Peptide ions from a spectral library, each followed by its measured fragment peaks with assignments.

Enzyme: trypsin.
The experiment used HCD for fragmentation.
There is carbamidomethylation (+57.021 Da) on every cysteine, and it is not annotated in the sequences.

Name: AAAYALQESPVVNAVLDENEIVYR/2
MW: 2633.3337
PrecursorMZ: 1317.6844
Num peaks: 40
186.0763 164
204.0872 597
214.1193 130 b3
258.1096 159 QE internal
285.1566 131 VNA internal
306.1452 203 AAY internal
338.1827 152 y2
377.1823 347 b4
398.2389 122 NAVL internal
420.2246 213 y3-NH3
437.2530 160 y3
448.2174 358 b5
561.3016 151 b6
793.4099 125 y6
905.4413 206 b9
922.4564 253 y7
924.4567 160
1037.4882 194 y8
1121.0392 119
1150.5587 220 y9
1151.5774 162
1249.6321 167 y10
1321.6810 185
1322.6606 134
1340.6781 152
1341.6644 169
1434.7197 330 y12
1533.7848 300 y13
1611.8174 170
1729.9127 674 y15
1730.9164 999 y15 iso1
1771.0188 121
1816.9583 530 y16
1817.9287 567
1945.9697 195 y17
1946.9696 556
2074.0742 164 y18
2075.0410 302
2188.1392 199
2555.0481 143
Confidence in the match: good, 90%

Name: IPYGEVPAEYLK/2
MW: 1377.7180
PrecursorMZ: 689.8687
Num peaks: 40
98.0607 88
101.0717 92
102.0556 129 imm(E)
110.0717 125
120.0812 218
129.1026 269 y1-H2O
130.0866 241 y1-NH3
136.0760 884 imm(Y)
141.1023 116 PA-CO internal
147.1131 405 y1
159.0921 123
169.0979 123 PA internal
173.1287 107
175.1193 125
183.1494 345 a2
187.1441 78
201.1234 99
211.1445 340 b2
215.1402 90
221.0921 87 YG internal
233.1288 983 PY-CO internal
260.1971 137 y2
261.1240 341 PY internal
272.1729 77
298.1405 281 PAE internal
318.1457 173 PYG internal
350.1350 138 YGE internal
423.2600 213 y3
447.1871 296 PYGE internal
461.2033 246 PAEY internal
518.2646 116
546.2521 197
574.2900 124 PAEYL internal
633.3252 465 y11++
720.3937 999 y6
819.4620 220 y7
1005.5273 733 y9
1168.5887 493 y10
1170.5815 80
1265.6420 92 y11
Confidence in the match: firm, 99%

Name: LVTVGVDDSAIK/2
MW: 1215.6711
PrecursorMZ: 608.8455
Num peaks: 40
84.0452 245
84.0816 122 imm(K-NH3)
86.0972 999 imm(L/I)
87.0559 82
88.0400 273 imm(D)
101.0716 383
110.0719 91
120.0812 123
129.1026 171 y1-H2O
130.0866 107 y1-NH3
136.0759 528
141.1024 83
147.1130 185 y1
155.1181 180
157.0973 69
173.1288 271
175.1195 116
183.1132 260
185.1651 349 a2
200.1397 884
201.1236 183
213.1601 194 b2
218.1503 92
228.1346 206
247.1073 64
279.0970 63
296.1972 91 b3-H2O
305.1825 229
314.2076 66 b3
356.1938 104
418.2667 200 y4
442.1605 98
533.2960 121 y5
696.3574 123
804.4115 237 y8
859.4212 151
970.4596 102
987.4766 66
988.4841 88
1004.5281 148 y10
Confidence in the match: firm, 98%

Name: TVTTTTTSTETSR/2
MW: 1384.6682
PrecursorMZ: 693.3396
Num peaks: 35
110.0718 325
129.1027 142
130.0870 143
145.8817 58
157.4478 69
166.2993 69
173.1289 999 a2
175.1200 154 y1
185.0929 109 TT-H2O internal
201.1239 400 b2
203.1036 94 TT internal
251.1506 221
276.1567 91
286.1385 104
316.1495 109
317.1549 119
355.6317 77
370.1983 107
377.8693 69
388.2093 180
417.2227 114
559.2895 107
575.2690 108 y5-H2O
638.1671 75
680.3191 181 y6
781.3677 144 y7
874.6424 85
882.4094 249 y8
883.4243 135
983.4559 227 y9
998.5029 500
1084.5067 173 y10
1135.5634 157
1185.5823 420 y11
1186.5641 256
Confidence in the match: good, 90%